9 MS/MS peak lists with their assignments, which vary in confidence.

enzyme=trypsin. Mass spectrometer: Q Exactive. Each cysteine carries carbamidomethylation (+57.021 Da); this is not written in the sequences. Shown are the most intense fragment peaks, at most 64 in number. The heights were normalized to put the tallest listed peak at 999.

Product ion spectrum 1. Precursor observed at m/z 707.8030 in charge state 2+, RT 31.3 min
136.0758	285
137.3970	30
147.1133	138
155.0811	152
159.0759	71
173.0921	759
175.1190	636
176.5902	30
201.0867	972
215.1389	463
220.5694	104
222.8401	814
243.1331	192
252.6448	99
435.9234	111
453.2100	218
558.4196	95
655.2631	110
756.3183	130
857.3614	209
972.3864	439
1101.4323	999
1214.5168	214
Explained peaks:
136.0758	Imm-Y
173.0921	a2+
175.1190	y1+
201.0867	b2+
215.1389	int. Q(deam)I-CO
243.1331	int. Q(deam)I
453.2100	y3+
655.2631	y5+
756.3183	y6+
857.3614	y7+
972.3864	y8+
1101.4323	y9+
1214.5168	y10+
Peptide call: AQ(deam)IEN(deam)TTSDYDR, 0.98

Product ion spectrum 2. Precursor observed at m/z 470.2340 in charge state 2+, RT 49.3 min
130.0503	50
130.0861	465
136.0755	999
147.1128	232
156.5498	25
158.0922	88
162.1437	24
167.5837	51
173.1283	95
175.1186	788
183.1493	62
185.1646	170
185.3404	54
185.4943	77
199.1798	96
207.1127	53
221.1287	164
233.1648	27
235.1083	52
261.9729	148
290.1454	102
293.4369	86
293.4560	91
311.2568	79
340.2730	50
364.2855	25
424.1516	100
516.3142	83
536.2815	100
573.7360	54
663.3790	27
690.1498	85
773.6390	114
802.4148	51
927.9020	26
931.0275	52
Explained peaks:
158.0922	y1-NH3+
175.1186	y1+
290.1454	y2+
424.1516	b3+
516.3142	y4+
663.3790	y5+
Peptide call: M(ox)EFIIN(deam)R, 0.98

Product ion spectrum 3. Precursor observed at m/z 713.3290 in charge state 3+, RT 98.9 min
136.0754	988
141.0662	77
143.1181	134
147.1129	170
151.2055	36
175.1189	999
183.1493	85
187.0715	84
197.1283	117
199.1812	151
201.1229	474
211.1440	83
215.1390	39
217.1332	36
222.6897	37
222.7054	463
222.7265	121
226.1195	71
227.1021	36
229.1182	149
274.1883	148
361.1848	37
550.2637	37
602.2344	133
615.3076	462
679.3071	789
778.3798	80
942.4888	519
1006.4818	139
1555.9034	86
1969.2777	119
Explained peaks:
175.1189	y1+
187.0715	b2+
274.1883	y2+
550.2637	y4+
615.3076	y5-CH4SO+
679.3071	y5+
778.3798	y6+
942.4888	y8-CH4SO+
1006.4818	y8+
Peptide call: ADMVDDEELLDLVEM(ox)EVR via the M+1 peak, 0.90

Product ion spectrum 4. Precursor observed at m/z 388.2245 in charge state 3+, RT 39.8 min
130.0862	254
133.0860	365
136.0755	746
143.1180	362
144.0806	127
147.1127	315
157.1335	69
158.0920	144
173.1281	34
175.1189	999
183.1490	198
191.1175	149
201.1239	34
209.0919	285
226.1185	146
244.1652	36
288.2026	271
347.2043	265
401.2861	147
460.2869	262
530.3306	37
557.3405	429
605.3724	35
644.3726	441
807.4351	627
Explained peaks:
136.0755	Imm-Y
158.0920	y1-NH3+
175.1189	y1+
288.2026	y2+
401.2861	y3+
530.3306	y4+
644.3726	y5+
807.4351	y6+
Peptide call: INKYNQ(deam)LLR, 0.95

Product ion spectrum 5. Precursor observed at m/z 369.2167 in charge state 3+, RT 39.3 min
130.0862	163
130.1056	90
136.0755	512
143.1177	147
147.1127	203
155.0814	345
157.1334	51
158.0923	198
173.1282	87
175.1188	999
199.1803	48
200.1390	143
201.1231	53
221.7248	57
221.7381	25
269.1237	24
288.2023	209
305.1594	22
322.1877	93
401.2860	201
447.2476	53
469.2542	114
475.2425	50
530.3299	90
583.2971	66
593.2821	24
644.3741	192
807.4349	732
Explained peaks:
136.0755	Imm-Y
143.1177	a2+
158.0923	y1-NH3+
175.1188	y1+
200.1390	int. AK
288.2023	y2+
401.2860	y3+
530.3299	y4+
644.3741	y5+
807.4349	y6+
Peptide call: VAKYNQ(deam)LLR, 0.95; alternatively VAKYN(deam)QLLR, 0.05

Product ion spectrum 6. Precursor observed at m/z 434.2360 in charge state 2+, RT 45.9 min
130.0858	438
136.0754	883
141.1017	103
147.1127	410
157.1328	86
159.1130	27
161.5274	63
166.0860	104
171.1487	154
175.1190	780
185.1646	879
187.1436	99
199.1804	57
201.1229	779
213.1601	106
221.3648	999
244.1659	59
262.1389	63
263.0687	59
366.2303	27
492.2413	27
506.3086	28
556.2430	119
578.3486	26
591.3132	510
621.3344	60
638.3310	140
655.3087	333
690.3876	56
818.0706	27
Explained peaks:
130.0858	y1-NH3+
147.1127	y1+
185.1646	a2+
213.1601	b2+
262.1389	y2+
492.2413	y4-CH4SO+
556.2430	y4+
591.3132	y5-CH4SO+
655.3087	y5+
Peptide call: LVVFM(ox)N(deam)K, 0.98

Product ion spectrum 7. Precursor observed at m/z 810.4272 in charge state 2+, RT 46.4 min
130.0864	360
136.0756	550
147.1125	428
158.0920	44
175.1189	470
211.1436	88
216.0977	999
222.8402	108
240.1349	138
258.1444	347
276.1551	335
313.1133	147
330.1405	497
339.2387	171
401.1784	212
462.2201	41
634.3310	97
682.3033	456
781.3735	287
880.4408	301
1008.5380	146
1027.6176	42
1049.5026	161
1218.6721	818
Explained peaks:
130.0864	y1-NH3+
136.0756	Imm-Y
147.1125	y1+
211.1436	int. PI
216.0977	b2+
258.1444	y2-H2O+
276.1551	y2+
313.1133	b3-NH3+
330.1405	b3+
339.2387	int. PIK
401.1784	b4+
462.2201	y4+
682.3033	y6+
781.3735	y7+
880.4408	y8+
1008.5380	y9+
1218.6721	y11+
Peptide call: TNNAPIKVVGYADEK via the M+1 peak, 0.99

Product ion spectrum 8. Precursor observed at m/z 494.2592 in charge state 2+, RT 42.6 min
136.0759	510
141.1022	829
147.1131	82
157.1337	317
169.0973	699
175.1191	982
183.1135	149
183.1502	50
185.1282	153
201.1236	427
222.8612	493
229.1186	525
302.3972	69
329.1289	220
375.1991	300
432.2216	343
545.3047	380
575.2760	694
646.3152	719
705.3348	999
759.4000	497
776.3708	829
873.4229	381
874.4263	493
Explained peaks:
175.1191	y1+
201.1236	a2+
229.1186	b2+
646.3152	y5+
759.4000	y6+
874.4263	y7+
Peptide call: LDLNDQ(deam)LR, 0.65; alternatively LDLN(deam)DQLR, 0.20
Another precursor seems to contribute: IPACIAGER (2+), giving y4+ 432.2216, y5+ 545.3047, y6+ 705.3348, y7+ 776.3708, y8+ 873.4229

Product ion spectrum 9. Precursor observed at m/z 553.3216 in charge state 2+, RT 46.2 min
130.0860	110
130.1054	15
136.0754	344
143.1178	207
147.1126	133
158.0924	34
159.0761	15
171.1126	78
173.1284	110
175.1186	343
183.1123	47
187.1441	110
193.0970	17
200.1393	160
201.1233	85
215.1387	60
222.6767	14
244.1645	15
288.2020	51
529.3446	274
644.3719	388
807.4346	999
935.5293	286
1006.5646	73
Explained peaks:
136.0754	Imm-Y
143.1178	a2+
158.0924	y1-NH3+
171.1126	b2+
175.1186	y1+
200.1393	int. AK
288.2020	y2+
529.3446	y4+
644.3719	y5+
807.4346	y6+
935.5293	y7+
1006.5646	y8+
Peptide call: VAKYN(deam)QLLR, 0.95